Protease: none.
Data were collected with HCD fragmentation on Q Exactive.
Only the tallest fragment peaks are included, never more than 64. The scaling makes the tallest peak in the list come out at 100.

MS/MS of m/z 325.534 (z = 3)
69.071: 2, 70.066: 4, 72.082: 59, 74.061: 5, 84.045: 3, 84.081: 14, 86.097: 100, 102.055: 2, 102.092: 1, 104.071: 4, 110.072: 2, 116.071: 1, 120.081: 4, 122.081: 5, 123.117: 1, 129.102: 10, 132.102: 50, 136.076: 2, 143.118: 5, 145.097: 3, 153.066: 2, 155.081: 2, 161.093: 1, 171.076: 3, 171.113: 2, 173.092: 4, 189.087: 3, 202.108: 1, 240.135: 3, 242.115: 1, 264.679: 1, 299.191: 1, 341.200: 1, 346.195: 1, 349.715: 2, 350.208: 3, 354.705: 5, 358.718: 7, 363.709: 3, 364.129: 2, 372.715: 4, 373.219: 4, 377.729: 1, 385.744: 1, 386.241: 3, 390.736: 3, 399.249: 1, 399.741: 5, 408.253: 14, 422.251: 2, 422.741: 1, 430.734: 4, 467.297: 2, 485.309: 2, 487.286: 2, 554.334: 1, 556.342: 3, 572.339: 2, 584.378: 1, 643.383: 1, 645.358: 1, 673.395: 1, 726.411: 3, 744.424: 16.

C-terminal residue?
Leucine or isoleucine, written L/I.

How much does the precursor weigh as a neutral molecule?
973.580 Da, which is the difference m/z − 1.00728 multiplied by 3.

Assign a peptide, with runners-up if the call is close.
KEKVSTAVL
Estimated confidence: 0.99

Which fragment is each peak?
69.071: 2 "?", 70.066: 4 "?", 72.082: 59 "immonium V", 74.061: 5 "immonium T", 84.045: 3 "immonium E-18", 84.081: 14 "immonium K-17", 86.097: 100 "immonium L/I", 102.055: 2 "immonium E", 102.092: 1 "?", 104.071: 4 "?", 110.072: 2 "?", 116.071: 1 "?", 120.081: 4 "?", 122.081: 5 "?", 123.117: 1 "?", 129.102: 10 "?", 132.102: 50 "y1", 136.076: 2 "?", 143.118: 5 "internal AV-28", 145.097: 3 "internal TA-28", 153.066: 2 "?", 155.081: 2 "internal TA-18", 161.093: 1 "internal ST-28", 171.076: 3 "internal ST-18", 171.113: 2 "internal AV", 173.092: 4 "internal TA", 189.087: 3 "internal ST", 202.108: 1 "?", 240.135: 3 "b2-18", 242.115: 1 "?", 264.679: 1 "?", 299.191: 1 "?", 341.200: 1 "?", 346.195: 1 "?", 349.715: 2 "?", 350.208: 3 "?", 354.705: 5 "?", 358.718: 7 "?", 363.709: 3 "b7-18^2", 364.129: 2 "?", 372.715: 4 "b7^2", 373.219: 4 "?", 377.729: 1 "?", 385.744: 1 "?", 386.241: 3 "b3", 390.736: 3 "?", 399.249: 1 "?", 399.741: 5 "?", 408.253: 14 "?", 422.251: 2 "b8^2", 422.741: 1 "?", 430.734: 4 "?", 467.297: 2 "b4-18", 485.309: 2 "b4", 487.286: 2 "?", 554.334: 1 "b5-18", 556.342: 3 "?", 572.339: 2 "b5", 584.378: 1 "?", 643.383: 1 "?", 645.358: 1 "?", 673.395: 1 "b6", 726.411: 3 "b7-18", 744.424: 16 "b7".